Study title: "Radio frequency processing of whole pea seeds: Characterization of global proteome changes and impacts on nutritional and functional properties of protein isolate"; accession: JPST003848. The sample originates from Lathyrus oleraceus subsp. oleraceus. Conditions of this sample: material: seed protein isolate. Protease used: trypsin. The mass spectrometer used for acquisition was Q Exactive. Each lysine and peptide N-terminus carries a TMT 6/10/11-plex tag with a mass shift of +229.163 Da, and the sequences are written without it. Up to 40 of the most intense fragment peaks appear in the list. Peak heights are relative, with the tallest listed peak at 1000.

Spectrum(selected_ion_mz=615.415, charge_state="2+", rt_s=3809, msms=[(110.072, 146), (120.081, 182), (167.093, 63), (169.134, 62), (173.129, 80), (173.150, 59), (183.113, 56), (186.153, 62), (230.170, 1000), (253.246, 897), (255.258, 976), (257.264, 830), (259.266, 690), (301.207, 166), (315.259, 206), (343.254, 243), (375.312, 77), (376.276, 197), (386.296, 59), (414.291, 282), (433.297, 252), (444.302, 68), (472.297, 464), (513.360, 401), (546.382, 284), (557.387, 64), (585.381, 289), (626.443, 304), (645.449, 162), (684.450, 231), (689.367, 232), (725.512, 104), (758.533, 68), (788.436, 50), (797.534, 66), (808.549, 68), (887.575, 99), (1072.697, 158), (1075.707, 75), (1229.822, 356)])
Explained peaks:
* 376.276 = y1
* 433.297 = y2
* 546.382 = y3
* 645.449 = y4
* 758.533 = y5
* 887.575 = y6
* 343.254 = b1
* 472.297 = b2
* 585.381 = b3
* 684.450 = b4
* 797.534 = b5
* 315.259 = a1
* 444.302 = a2
* 557.387 = a3
* 1229.822 = parent
* 230.170 = whole tag
Peptide call: IEIVLGK
Conf.: 99%
Could also be: none
Modified residues: only the fixed ones | Formula: C52[13C]8H106N10[15N]2O14 | Calculated mass: 1228.8161 Da | Cleavages seen: 6 of 6 | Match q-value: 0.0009 | Observed mass: 1228.815 Da | Order not shown by the fragments: none